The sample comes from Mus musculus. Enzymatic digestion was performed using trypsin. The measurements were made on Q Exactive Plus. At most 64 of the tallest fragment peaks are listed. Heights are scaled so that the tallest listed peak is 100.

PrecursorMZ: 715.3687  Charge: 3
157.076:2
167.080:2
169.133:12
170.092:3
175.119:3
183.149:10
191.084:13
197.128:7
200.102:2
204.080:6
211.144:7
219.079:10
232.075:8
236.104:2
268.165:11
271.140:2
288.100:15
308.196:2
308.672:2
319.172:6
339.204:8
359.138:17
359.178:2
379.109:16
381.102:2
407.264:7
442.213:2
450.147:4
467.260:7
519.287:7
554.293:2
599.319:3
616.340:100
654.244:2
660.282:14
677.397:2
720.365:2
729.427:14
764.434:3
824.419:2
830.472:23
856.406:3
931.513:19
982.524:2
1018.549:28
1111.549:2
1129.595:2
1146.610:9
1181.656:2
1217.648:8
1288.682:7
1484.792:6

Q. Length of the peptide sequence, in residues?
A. The peptide is 21 residues long.

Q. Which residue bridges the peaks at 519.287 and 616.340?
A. Gap: 97.053 | Match: proline (P) | Residue mass: 97.053

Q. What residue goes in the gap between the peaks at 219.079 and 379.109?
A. A difference of 160.030 is observed; it matches cysteine (C) with carbamidomethylation, residue mass 160.031.

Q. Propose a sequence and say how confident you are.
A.
* SMC[+57.0215]APLPVAAQSTTLPSLSGR, 99%

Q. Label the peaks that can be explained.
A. 616.340 [y6+], 1018.549 [y10+], 830.472 [y8+], 931.513 [y9+], 379.109 [b3+], 729.427 [y7+], 660.282 [b6+], 191.084 [a2+], 169.133 [internal PV-CO], 268.165 [internal PVA], 183.149 [internal PL-CO], 219.079 [b2+], 1146.610 [y11+], 1217.648 [y12+], 232.075 [internal C[+57.0215]A], 339.204 [internal PVAA], 211.144 [internal PL], 197.128 [internal PV], 467.260 [internal PVAAQ], 1288.682 [y13+], 519.287 [y5+], 407.264 [internal PLPV], 319.172 [y3+], 1484.792 [y15+], 204.080 [internal C[+57.0215]A-CO], 450.147 [b4+], 856.406 [b8+], 175.119 [y1+], 599.319 [y6-NH3+], 308.672 [y6++], 554.293 [internal PVAAQS], 271.140 [internal AAQ], 442.213 [internal C[+57.0215]APL], 308.196 [internal PLP], 200.102 [internal AQ]

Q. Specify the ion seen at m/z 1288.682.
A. Peak at m/z 1288.682, assigned y13+: the last 13 residues (AAQSTTLPSLSGR), charge 1+.